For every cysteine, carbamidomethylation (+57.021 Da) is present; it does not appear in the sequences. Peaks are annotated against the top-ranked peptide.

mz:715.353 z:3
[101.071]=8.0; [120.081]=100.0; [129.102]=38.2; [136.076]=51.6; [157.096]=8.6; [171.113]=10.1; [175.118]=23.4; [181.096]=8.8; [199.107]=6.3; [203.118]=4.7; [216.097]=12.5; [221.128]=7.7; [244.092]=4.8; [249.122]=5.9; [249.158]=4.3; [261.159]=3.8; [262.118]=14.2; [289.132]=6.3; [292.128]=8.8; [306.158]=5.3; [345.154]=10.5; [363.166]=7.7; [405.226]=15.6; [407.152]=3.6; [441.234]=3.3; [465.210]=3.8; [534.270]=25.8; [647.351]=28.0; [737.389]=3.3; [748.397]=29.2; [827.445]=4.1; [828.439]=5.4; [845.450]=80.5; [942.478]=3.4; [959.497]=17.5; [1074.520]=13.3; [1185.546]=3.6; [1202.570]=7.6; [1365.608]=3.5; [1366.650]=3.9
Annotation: 120.08 immonium F, 845.45 y7, 136.08 immonium Y, 129.10 a2, 748.40 y6, 647.35 y5, 534.27 y4, 175.12 y1, 959.50 y8, 405.23 y3, 262.12 internal FN, 1074.52 y9, 216.10 internal NT, 345.15 internal FNT-H2O, 171.11 internal PT-CO, 181.10 internal PT-H2O, 292.13 internal YQ, 157.10 b2, 101.07 immonium Q, 221.13 internal TF-CO, 363.17 internal FNT, 1202.57 y10, 199.11 internal PT, 289.13 y2-NH3, 249.12 internal TF, 306.16 y2, 244.09 internal QD, 203.12 y3²⁺, 827.45 y7-H2O, 261.16 internal FL, 1185.55 b10, 407.15 internal YQD, 942.48 b8, 441.23 internal PTLE
Leading candidate: GVFNTFLYQDNPTLEVMR
Conf.: very strong
Also possible: none in contention
Modifications: none
Chemical formula: C97H146N24O29S
Explained intensity: 96%
Cleavages seen: 11 of 17
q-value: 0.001
Protein: Solute-binding protein family 5 domain-containing protein (HMPREF9195_01701, A0AA87NNS8)
Position in protein: 71-88

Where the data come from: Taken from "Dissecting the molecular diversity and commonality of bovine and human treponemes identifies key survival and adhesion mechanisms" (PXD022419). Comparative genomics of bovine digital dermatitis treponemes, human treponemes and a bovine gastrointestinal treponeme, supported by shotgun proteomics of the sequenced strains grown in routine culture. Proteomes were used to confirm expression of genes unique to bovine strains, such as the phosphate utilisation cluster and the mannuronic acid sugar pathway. Experimental condition: material: cell pellet. The protein sample was treated with trypsin for digestion. MS/MS acquired on Q Exactive.